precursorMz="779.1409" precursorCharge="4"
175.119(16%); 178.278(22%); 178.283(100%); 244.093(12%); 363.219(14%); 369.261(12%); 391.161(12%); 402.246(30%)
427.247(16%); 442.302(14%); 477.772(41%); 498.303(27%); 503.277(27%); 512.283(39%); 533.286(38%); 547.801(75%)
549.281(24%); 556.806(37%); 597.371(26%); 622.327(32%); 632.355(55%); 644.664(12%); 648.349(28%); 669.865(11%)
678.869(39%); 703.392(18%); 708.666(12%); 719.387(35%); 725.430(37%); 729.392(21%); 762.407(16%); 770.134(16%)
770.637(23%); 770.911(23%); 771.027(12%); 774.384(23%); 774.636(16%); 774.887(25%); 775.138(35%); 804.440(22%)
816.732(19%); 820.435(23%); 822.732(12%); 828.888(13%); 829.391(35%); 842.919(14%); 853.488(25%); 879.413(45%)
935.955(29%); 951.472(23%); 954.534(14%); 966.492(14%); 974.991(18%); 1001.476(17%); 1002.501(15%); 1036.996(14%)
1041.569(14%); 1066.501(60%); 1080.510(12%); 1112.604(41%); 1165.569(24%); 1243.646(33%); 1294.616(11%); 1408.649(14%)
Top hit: RLVEVQQTSAMLTTFNEVDM(ox)TAVMNLR, probability 80%; else RLVEVQQTSAMLTTFNEVDMTAVM(ox)NLR, probability 20%
Protein match: Dihydrolipoyllysine-residue succinyltransferase component of 2-oxoglutarate dehydrogenase complex (odhB, P16263)
Location: 202-228
Taxon: Bacillus subtilis
Measured neutral mass: 3112.534 Da
Interpreted peaks under the best match: y1+ at 175.119; NE internal at 244.093; b6++ at 363.219; b3+ at 369.261; FNE internal at 391.161; y3+ at 402.246; b7++ at 427.247; b8++ at 477.772; b4+ at 498.303; b9-H2O++ at 512.283; y4+ at 533.286; b10-H2O++ at 547.801; b10++ at 556.806; b5+ at 597.371; b11++ at 622.327; y5+ at 632.355; b12-H2O++ at 669.865; b12++ at 678.869; y6+ at 703.392; b6+ at 725.430; b13++ at 729.392; b14-H2O++ at 770.911; parent-H2O++++ at 774.636; parent-NH3++++ at 774.887; parent-NH3++++ iso1 at 775.138; y7+ at 804.440; y14++ at 828.888; b7+ at 853.488; y15++ at 879.413; y16++ at 935.955; y8+ at 951.472; b8+ at 954.534; b17++ at 974.991; y17++ at 1001.476; y9-CH4SO+ at 1002.501; y18++ at 1036.996; b9+ at 1041.569; y9+ at 1066.501; y19++ at 1080.510; b10+ at 1112.604; y10+ at 1165.569; b11+ at 1243.646; y11+ at 1294.616; y12+ at 1408.649

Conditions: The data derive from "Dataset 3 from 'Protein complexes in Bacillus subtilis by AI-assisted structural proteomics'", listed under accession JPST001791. Sample source (organism): Bacillus subtilis subsp. subtilis str. 168. The sample: strain: 168; material: cells, soluble proteome; treatment: in-cell crosslinking with DSSO; extract: crosslinked peptides enriched by cation exchange and size exclusion chromatography. Proteolytic enzyme: trypsin. Acquisition instrument: Orbitrap Fusion Lumos.